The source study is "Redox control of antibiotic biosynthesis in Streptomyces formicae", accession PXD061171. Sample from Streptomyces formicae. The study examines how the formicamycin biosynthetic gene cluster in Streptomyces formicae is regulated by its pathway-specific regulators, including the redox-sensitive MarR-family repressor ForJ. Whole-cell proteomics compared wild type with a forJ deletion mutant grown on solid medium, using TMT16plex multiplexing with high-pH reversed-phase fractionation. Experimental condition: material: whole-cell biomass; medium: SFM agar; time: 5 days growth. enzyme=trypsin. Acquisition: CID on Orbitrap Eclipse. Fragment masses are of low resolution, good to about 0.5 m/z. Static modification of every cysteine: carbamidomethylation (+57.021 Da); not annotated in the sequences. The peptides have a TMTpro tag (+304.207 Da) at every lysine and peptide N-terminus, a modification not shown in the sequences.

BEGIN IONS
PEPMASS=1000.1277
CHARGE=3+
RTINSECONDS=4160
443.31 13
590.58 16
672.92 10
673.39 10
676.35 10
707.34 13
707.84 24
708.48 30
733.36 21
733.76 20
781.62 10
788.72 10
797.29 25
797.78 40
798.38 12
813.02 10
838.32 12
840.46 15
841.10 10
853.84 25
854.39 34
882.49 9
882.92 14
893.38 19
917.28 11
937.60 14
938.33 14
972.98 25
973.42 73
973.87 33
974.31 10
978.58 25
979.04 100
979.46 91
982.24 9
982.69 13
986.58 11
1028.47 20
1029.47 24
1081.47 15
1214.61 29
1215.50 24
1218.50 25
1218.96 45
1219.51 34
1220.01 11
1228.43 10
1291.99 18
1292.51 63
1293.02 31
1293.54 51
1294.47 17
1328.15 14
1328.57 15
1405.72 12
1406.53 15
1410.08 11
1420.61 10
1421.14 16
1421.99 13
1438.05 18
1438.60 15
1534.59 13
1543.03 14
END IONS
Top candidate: FVCTTDADHNQIGSFYTGAM[Oxidation]SEAR (prob. 90%)
Mods: oxidation on M20 | Elemental formula: C121[13C]7H193N33[15N]2O44S2 | Matched intensity: 24% | Neutral mass: 2997.361 Da
Fragment ions: 676.35 b9(2+); 733.36 b10(2+); 797.78 b11(2+); 838.32 y8; 854.39 b12(2+); 882.92 b13(2+); 893.38 y16(2+); 1028.47 b6; 1081.47 b7-H2O or b16(2+); 1214.61 b8; 1215.50 b8 isotope; 1218.50 y11-NH3; 1292.51 y12; 1405.72 y13